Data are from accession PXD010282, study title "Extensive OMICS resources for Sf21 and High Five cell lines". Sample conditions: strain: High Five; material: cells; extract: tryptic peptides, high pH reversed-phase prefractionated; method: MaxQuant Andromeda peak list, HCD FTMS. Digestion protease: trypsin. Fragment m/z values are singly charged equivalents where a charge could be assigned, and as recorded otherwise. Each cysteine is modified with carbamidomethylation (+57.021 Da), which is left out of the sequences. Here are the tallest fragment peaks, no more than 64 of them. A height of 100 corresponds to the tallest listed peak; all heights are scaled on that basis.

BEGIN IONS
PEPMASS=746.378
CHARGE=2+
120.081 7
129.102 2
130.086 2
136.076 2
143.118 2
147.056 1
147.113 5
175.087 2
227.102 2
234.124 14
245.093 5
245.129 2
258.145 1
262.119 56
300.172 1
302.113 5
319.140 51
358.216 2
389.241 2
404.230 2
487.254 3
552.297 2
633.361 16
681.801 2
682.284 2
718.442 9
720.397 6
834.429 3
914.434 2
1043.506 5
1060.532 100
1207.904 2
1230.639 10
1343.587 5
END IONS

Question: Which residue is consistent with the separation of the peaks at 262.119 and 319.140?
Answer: For a gap of 57.021, the match is glycine (G), with residue mass 57.021.

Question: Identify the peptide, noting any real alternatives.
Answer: NFGLPENSPFLEK
Estimated confidence: 0.99

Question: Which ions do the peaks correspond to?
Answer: 120.081 = immonium F, 129.102 = y1-H2O, 130.086 = y1-NH3, 147.113 = y1, 227.102 = int(PE), 234.124 = a2, 245.093 = b2-NH3, 245.129 = int(PF), 258.145 = y2-H2O, 262.119 = b2, 302.113 = b3-NH3, 319.140 = b3, 358.216 = int(PFL), 389.241 = y3, 487.254 = int(PFLE), 633.361 = y5, 720.397 = y6, 834.429 = y7, 1043.506 = y9-NH3, 1060.532 = y9, 1230.639 = y11